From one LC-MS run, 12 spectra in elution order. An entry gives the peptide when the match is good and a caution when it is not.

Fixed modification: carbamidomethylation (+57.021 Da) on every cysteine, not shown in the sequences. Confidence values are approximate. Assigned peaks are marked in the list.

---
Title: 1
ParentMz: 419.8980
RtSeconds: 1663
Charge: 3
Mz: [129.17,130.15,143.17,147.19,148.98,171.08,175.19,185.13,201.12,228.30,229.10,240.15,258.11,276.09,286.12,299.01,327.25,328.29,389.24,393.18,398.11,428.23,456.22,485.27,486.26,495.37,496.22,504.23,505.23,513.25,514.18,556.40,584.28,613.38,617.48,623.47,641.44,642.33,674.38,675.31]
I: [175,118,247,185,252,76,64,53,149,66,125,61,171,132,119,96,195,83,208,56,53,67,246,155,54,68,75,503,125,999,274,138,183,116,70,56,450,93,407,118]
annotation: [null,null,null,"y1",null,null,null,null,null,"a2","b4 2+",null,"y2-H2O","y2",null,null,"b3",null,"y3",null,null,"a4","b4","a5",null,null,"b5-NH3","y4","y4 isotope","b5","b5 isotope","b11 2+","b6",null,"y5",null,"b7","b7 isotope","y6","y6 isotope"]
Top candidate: RVAEGAGIDLEK
Probability correct: 0.99

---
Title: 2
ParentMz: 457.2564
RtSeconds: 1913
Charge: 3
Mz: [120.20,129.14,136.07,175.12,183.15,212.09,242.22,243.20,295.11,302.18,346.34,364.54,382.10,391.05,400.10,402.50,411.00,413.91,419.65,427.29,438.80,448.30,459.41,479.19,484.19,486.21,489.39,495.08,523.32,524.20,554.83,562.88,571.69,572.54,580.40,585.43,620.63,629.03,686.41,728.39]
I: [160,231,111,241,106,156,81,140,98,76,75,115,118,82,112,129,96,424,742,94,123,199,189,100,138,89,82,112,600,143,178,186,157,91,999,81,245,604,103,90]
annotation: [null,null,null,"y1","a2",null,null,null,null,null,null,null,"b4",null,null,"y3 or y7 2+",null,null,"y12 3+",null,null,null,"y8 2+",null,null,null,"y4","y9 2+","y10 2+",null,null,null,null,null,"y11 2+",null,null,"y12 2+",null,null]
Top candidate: LPNGALSVESARR
Probability correct: 0.99

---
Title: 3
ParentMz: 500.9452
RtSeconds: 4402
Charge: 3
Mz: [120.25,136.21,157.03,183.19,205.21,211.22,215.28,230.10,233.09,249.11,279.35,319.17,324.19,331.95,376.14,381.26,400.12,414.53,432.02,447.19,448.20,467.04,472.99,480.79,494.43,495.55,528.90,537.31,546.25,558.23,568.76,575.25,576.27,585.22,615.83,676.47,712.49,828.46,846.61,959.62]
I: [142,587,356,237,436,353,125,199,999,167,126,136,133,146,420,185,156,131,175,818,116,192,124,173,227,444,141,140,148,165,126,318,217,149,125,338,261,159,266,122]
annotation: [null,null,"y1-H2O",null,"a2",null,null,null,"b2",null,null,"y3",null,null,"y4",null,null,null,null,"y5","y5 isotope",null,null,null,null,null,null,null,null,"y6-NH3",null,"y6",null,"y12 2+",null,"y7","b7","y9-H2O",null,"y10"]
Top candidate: TMVPLIGLTQAGSGR
Probability correct: 0.99

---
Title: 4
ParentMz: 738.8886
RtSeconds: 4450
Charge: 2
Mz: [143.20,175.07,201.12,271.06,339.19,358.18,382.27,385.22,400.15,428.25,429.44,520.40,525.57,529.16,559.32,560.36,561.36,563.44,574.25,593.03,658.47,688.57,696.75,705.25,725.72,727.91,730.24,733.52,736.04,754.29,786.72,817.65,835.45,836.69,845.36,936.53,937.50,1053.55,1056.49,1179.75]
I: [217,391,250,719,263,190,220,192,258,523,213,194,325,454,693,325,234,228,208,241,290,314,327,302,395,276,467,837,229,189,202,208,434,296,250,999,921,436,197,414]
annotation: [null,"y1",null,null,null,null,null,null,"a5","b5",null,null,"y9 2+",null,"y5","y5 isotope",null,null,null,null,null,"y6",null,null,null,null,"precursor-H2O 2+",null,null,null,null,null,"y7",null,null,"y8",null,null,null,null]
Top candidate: AGGIEITFEPLSSR
Probability correct: 0.90

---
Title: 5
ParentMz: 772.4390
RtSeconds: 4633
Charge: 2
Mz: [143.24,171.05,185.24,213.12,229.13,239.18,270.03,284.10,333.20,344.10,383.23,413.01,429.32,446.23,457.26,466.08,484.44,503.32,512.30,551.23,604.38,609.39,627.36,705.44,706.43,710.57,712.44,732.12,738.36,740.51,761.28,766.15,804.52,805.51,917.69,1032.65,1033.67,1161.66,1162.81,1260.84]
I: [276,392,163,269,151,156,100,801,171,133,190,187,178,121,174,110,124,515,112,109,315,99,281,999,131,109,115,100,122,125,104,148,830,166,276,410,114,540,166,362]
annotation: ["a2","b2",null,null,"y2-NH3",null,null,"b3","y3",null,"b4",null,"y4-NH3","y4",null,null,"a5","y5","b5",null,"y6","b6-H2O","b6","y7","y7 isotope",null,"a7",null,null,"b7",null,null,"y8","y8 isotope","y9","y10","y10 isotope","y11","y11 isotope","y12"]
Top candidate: AVIVEDIVTTGLSAR
Probability correct: 0.99

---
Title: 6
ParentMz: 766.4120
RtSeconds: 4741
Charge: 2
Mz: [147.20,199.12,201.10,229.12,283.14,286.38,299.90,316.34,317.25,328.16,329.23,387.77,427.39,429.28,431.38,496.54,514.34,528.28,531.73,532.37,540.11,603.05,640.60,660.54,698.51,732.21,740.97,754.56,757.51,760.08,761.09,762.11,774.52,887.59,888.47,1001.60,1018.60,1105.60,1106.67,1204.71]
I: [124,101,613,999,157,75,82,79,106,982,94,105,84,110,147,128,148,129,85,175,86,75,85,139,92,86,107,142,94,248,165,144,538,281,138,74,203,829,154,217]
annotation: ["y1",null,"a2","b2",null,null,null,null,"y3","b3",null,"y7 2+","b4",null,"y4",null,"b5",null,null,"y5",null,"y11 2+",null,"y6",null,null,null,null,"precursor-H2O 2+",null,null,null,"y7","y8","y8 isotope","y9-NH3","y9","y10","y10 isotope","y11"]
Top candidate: DLVVSMLNQTNGLK
Probability correct: 0.99

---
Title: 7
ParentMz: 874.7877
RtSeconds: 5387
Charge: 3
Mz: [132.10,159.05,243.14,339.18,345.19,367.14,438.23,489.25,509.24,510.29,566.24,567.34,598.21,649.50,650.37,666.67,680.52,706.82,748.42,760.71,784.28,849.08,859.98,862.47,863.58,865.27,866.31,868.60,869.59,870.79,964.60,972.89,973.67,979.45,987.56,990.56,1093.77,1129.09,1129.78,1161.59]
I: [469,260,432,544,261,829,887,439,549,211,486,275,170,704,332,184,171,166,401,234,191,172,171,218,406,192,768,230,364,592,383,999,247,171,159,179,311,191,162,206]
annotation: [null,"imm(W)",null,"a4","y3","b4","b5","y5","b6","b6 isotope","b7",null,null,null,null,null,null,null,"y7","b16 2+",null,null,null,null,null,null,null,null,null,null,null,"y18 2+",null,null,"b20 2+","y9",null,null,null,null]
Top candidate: [Gln->pyro-Glu]-QAAIAAGIPEKATAWGLNQVCGSGLR
Probability correct: 0.90

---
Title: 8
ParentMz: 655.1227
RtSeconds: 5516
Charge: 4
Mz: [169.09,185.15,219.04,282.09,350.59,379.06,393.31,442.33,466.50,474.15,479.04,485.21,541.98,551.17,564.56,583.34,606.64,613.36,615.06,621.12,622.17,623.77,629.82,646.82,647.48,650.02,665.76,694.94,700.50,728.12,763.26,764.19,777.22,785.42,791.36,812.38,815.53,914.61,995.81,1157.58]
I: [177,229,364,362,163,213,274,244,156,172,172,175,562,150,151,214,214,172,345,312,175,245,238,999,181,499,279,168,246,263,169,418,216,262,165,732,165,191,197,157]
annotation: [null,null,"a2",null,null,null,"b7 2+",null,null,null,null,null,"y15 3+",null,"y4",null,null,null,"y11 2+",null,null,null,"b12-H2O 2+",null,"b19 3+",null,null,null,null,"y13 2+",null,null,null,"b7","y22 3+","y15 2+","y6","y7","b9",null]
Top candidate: M[Oxidation]VGPDRIPIPALLATAAVHNYLIR
Probability correct: 0.99

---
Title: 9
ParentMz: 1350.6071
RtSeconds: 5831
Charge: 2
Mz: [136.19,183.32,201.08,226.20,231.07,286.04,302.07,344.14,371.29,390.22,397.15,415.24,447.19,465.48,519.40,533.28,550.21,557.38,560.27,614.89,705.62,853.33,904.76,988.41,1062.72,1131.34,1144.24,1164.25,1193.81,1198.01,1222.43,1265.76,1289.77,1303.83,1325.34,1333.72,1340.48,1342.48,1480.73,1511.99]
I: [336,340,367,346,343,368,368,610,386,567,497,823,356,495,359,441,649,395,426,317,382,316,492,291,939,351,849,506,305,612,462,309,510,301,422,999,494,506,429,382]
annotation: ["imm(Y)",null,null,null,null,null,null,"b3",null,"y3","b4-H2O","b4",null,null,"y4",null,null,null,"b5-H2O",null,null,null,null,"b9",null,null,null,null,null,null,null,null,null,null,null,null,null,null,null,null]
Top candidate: LTEAYPILSIEDGM[Oxidation]SEDDWEGWK
Probability correct: 0.90

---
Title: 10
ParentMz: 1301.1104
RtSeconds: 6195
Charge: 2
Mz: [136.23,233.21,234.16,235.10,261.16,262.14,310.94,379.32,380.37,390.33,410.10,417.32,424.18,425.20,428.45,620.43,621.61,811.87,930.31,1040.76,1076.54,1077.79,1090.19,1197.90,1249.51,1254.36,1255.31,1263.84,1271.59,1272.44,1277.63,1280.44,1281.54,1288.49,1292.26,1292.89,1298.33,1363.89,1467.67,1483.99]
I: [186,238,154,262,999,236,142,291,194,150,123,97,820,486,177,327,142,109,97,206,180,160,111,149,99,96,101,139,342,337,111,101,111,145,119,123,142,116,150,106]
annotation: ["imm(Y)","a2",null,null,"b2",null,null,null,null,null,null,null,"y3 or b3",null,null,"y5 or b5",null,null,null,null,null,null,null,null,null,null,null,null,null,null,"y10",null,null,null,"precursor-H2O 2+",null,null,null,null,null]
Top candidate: LFYVPSNEWGMDLWNEPVNYK
Probability correct: 0.30
Other possibilities: LFYVPSNEWGMDIWNEPVNYK (confidence 0.30)
Leucine and isoleucine cannot be told apart here.

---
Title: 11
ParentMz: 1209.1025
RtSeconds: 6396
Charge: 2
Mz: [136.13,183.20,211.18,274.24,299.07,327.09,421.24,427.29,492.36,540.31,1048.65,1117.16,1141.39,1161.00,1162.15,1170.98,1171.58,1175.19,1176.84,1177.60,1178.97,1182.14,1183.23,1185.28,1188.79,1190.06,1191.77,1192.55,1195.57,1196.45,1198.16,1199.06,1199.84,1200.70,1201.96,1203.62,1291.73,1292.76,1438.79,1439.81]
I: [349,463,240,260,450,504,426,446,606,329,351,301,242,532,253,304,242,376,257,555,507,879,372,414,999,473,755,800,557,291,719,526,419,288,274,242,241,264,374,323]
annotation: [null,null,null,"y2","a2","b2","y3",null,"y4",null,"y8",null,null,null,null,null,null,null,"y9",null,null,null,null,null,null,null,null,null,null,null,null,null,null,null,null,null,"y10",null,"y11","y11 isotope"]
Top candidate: YYPITDLLFDQQQNWAFVR
Probability correct: 0.90

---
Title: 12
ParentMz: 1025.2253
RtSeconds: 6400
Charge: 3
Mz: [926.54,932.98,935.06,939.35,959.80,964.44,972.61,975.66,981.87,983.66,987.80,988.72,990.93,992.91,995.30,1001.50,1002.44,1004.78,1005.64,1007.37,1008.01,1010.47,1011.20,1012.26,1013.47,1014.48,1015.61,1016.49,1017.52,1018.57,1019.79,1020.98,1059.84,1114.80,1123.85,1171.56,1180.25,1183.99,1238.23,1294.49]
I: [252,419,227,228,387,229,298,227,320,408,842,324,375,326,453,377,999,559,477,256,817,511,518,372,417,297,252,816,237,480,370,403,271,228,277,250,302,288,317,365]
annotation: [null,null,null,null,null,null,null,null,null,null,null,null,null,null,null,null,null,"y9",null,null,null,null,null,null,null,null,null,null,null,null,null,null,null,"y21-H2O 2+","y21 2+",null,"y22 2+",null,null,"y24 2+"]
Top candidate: ILMELDLEGIATSLKEEIATTTSELKPK
Probability correct: 0.60

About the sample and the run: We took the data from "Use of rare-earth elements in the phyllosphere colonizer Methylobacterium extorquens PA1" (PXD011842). Sample from Methylorubrum extorquens PA1. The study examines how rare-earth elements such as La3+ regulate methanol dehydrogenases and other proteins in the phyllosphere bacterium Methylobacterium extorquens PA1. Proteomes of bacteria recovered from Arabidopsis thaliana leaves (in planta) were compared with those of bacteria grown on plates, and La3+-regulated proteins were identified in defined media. Recorded for this sample: strain: PA1; material: bacterial cells; setting: in planta (Arabidopsis thaliana phyllosphere). Digestion of the proteins employed trypsin. Fragment spectra were generated by HCD and measured on Orbitrap Fusion. Expect fragment mass errors of up to 0.5 m/z.